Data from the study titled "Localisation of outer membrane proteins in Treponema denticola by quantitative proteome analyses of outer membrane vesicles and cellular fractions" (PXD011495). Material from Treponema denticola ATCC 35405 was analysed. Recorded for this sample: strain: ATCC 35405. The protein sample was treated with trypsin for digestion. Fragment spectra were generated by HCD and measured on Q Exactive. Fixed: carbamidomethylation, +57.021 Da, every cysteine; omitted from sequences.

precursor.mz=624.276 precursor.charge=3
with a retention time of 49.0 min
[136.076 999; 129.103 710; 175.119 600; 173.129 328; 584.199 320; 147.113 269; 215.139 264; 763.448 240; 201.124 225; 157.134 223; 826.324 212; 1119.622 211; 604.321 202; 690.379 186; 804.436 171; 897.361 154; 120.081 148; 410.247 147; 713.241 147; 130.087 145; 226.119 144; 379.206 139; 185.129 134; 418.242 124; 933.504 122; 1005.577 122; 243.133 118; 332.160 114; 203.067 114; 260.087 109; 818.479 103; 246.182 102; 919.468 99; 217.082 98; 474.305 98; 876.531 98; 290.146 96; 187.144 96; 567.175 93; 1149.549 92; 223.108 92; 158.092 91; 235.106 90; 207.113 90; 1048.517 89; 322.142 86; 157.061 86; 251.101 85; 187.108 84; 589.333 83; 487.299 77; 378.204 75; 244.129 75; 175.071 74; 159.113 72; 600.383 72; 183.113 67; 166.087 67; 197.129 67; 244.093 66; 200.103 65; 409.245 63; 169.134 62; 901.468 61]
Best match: ISDSGDM(ox)TEDTVWKDR
ID confidence: 99%
Elemental formula: C76H119N21O32S; Calculated mass: 1869.8051 Da; Cleavages seen: 9 of 15; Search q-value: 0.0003; Precursor neutral mass: 1869.806 Da
Interpreted peaks: 158.092 -> y1-NH3 | 173.129 -> a2 | 175.119 -> y1 | 183.113 -> b2-H2O | 201.124 -> b2 | 260.087 -> internal DSG | 290.146 -> y2 | 418.242 -> y3 | 604.321 -> y4 | 804.436 -> y6 | 901.468 -> y7-H2O | 919.468 -> y7 | 1048.517 -> y8 | 1149.549 -> y9